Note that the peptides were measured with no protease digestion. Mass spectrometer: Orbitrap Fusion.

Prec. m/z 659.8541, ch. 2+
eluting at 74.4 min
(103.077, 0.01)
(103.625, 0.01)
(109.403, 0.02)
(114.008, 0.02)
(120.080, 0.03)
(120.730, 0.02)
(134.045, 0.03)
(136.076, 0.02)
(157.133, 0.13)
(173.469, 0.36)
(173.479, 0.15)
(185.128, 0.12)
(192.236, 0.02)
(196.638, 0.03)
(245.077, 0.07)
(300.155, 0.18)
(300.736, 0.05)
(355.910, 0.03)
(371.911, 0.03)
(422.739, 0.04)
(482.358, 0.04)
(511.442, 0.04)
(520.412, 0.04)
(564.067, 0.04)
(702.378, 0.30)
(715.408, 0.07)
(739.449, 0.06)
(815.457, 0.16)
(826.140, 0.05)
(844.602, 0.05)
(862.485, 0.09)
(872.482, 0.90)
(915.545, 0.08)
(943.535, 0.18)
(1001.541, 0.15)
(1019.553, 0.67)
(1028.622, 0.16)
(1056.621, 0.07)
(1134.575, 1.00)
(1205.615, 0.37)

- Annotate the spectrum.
  y1+ +D 134.045, y6+ 702.378, y7+ +L 815.457, y8+ +G 872.482, y9+ +F 1019.553, y10+ +D 1134.575, y11+ +A 1205.615, b2+ +IA 185.128, b3+ +D 300.155, b8++ 422.739, b9+ +V 943.535, b10+ +I 1056.621, y2-H2O+ 245.077, y9-H2O+ 1001.541, a2+ 157.133, a9+ 915.545, a10+ 1028.622, imm. F 120.080

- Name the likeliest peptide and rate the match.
  #1 IADFGLARVIED (secure)

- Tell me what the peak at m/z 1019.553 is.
  What appears at m/z 1019.553 is y9+, namely the last 9 residues (FGLARVIED), charge 1+.

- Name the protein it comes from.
  Tyrosine-protein kinase HCK (HCK, P08631), residues 397 to 408; it is shared, with other genes numbering 1.

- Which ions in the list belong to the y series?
  y1, y6, y7, y8, y9, y10 and y11.